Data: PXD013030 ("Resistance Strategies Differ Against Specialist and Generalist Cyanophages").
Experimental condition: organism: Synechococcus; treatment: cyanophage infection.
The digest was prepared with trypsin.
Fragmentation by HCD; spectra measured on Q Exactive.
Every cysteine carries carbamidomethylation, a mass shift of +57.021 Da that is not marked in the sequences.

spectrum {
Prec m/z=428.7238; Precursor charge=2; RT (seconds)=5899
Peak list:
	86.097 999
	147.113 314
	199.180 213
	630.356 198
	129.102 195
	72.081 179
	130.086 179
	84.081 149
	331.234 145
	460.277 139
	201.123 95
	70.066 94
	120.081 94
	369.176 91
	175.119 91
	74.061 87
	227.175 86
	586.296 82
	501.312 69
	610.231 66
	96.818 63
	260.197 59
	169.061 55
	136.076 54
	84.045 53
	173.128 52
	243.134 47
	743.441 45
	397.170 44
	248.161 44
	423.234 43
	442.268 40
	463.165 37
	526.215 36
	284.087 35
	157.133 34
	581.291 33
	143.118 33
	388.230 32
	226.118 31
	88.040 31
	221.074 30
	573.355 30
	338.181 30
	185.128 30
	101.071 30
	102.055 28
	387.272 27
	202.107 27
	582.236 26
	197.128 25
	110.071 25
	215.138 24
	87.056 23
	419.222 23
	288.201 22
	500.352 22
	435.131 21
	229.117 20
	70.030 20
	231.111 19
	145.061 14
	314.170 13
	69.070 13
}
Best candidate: (pyro)-QGDLEAIK, secure
Mods: cyclisation to pyroglutamate on the N-terminus | Formula: C37H61N9O14 | Mass error: -0.9 ppm | Intensity explained: 58% | Bonds covered: 6 of 7 | Measured neutral mass: 855.433 Da
Interpreted peaks: 147.113 [y(1)], 260.197 [y(2)], 331.234 [y(3)], 460.277 [y(4)], 573.355 [y(5)], 169.061 [b(2)], 284.087 [b(3)], 397.170 [b(4)], 526.215 [b(5)], 129.102 [y(1)-H2O], 130.086 [y(1)-NH3], 442.268 [y(4)-H2O], 84.045 [a(1)], 369.176 [a(4)], 157.133 [int(AI-CO)], 185.128 [int(AI)], 201.123 [int(DL-CO)], 215.138 [int(LE-CO)], 229.117 [int(DL)], 243.134 [int(LE)], 314.170 [int(LEA)], 84.081 [immonium K-NH3], 86.097 [immonium L/I], 88.040 [immonium D], 101.071 [immonium Q], 102.055 [immonium E]